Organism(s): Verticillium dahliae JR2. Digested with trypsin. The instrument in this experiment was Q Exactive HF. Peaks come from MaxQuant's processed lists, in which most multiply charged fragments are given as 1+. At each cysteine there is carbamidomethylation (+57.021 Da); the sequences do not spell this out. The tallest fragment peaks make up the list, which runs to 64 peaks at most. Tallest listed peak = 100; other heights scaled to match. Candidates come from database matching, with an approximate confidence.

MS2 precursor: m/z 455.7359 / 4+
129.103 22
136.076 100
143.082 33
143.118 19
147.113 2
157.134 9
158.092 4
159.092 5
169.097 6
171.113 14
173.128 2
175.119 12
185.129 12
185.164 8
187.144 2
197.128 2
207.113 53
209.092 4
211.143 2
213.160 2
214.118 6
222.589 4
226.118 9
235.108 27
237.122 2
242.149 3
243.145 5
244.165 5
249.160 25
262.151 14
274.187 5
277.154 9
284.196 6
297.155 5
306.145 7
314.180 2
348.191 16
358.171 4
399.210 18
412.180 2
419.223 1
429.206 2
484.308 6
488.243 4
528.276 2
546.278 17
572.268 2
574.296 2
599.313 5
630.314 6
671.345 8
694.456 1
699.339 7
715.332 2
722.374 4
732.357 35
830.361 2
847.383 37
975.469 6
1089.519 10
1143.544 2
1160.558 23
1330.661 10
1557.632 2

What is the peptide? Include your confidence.
AAAYLAVANKDWFHSR 99%

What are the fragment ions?
| m/z | ion |
|---|---|
| 136.076 | immonium Y |
| 143.082 | b2 |
| 143.118 | AV-CO internal |
| 157.134 | LA-CO internal |
| 158.092 | y1-NH3 |
| 159.092 | immonium W |
| 171.113 | AV internal |
| 175.119 | y1 |
| 185.129 | LA internal |
| 207.113 | AY-CO internal |
| 214.118 | b3 |
| 235.108 | AY internal |
| 242.149 | AVA internal |
| 243.145 | NK internal |
| 249.160 | YL-CO internal |
| 262.151 | y2 |
| 277.154 | YL internal |
| 284.196 | LAV internal |
| 306.145 | AAY internal |
| 314.180 | ANK internal |
| 348.191 | AYL internal |
| 358.171 | y5-NH3++ |
| 399.210 | y3 |
| 429.206 | ANKD internal |
| 488.243 | y7++ |
| 546.278 | y4 |
| 572.268 | y9-NH3++ |
| 630.314 | y10++ |
| 715.332 | y5-NH3 |
| 722.374 | y12++ |
| 732.357 | y5 |
| 830.361 | y6-NH3 |
| 847.383 | y6 |
| 975.469 | y7 |
| 1089.519 | y8 |
| 1160.558 | y9 |
| 1330.661 | y11 |

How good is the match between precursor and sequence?
The m/z calculates to 455.7364, so the error is -1.1 ppm.

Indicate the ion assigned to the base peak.
The peak at m/z 136.076 is assigned to immonium Y, which represents the immonium ion of tyrosine.

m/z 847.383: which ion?
At m/z 847.383: y6, corresponding to the last 6 residues (DWFHSR), charge 1+.